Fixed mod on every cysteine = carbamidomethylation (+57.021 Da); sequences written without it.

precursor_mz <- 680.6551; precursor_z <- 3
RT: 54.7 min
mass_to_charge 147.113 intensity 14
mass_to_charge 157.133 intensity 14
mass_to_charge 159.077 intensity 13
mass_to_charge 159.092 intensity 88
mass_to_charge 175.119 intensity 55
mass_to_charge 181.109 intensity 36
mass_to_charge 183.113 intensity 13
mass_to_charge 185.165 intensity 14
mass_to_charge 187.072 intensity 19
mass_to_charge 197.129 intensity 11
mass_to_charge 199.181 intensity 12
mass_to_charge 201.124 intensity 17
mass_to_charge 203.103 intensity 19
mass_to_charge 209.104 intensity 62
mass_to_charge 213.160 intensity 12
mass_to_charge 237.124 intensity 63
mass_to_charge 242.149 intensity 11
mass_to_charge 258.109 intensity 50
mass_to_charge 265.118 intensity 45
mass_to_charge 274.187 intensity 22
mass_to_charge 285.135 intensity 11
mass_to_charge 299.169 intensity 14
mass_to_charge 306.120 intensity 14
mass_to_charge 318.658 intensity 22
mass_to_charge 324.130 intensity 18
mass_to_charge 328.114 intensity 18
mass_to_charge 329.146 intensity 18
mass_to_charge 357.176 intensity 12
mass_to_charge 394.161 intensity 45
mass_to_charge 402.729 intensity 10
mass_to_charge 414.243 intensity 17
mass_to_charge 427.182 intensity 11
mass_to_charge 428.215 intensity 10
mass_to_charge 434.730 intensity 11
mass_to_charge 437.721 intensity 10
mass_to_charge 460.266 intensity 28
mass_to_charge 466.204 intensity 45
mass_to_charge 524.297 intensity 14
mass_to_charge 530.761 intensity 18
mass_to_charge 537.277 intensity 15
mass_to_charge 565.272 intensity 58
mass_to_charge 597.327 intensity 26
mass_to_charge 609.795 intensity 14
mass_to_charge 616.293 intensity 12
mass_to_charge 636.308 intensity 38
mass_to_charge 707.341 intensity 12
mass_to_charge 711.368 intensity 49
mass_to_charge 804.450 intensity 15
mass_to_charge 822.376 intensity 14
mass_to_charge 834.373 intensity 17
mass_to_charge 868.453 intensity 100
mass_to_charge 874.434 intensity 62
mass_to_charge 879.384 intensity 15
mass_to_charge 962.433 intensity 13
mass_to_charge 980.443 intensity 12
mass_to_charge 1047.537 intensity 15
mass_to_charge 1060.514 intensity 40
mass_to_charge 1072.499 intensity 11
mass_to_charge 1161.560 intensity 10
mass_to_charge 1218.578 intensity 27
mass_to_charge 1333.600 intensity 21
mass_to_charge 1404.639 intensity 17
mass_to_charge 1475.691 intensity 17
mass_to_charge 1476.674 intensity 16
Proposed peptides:
#1 HADAAVAAN[+0.9840]GTWYNHWVR, probability 0.99
Explained intensity: 64% | Bond coverage: 15 of 17 | From protein: DUF2911 domain-containing protein (MXAN_6196, Q1CZ46) | Taxon: Myxococcus xanthus | Residues the ladder does not order: H1-A2
Fragment annotation:
  159.077 internal GT
  159.092 immonium W
  175.119 y1
  181.109 a2
  187.072 internal AD
  209.104 b2
  242.149 internal AAV
  258.109 internal ADA
  274.187 y2
  299.169 y4^2+
  306.120 b3-H2O
  318.658 b7^2+
  324.130 b3
  329.146 internal ADAA
  357.176 internal DAAV
  437.721 y6^2+
  460.266 y3
  466.204 b5
  530.761 y7^2+
  537.277 a6
  565.272 b6
  597.327 y4
  609.795 y9^2+
  636.308 b7
  707.341 b8
  711.368 y5
  822.376 b9
  874.434 y6
  879.384 b10
  962.433 b11-H2O
  980.443 b11
  1060.514 y7
  1161.560 y8
  1218.578 y9
  1333.600 y10
  1404.639 y11
  1475.691 y12

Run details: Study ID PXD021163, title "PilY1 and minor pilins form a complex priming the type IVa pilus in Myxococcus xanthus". In terms of species, the sample is from Myxococcus xanthus DK 1622. The digesting enzyme was trypsin. The peptides were measured on Q Exactive.